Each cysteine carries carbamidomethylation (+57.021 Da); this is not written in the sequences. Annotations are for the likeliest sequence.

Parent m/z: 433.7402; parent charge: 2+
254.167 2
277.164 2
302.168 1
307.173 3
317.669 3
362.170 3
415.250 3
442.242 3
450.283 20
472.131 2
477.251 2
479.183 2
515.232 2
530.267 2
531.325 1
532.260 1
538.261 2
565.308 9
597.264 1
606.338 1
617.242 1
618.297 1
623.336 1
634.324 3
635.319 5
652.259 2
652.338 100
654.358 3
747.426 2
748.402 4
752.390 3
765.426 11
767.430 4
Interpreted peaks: 302.168 b3 | 317.669 y5-18^2 | 450.283 y3 | 565.308 y4 | 634.324 y5-18 | 635.319 y5-17 | 652.338 y5 | 747.426 y6-18 | 748.402 y6-17 | 765.426 y6
Possible sequences:
#1 TLSDFKR (almost certain)
PTMs: none; Error: +0.1 ppm; Cleavages seen: 4 of 6; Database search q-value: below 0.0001; Protein match: Sporulation related domain-containing protein (SAMN05444388_101282, A0A1M5G7A5); Location: 73-79; Organism: Flavobacterium johnsoniae; Neutral mass: 865.466 Da

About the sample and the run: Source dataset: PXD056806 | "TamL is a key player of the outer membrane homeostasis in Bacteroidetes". Material from Flavobacterium johnsoniae was analysed. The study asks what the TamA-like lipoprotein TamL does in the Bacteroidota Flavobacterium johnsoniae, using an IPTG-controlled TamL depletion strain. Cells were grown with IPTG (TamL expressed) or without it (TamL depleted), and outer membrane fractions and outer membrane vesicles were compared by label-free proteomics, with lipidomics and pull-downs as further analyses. Recorded for this sample: medium: CYE medium. Protein digestion was performed with trypsin. The instrument was timsTOF Pro.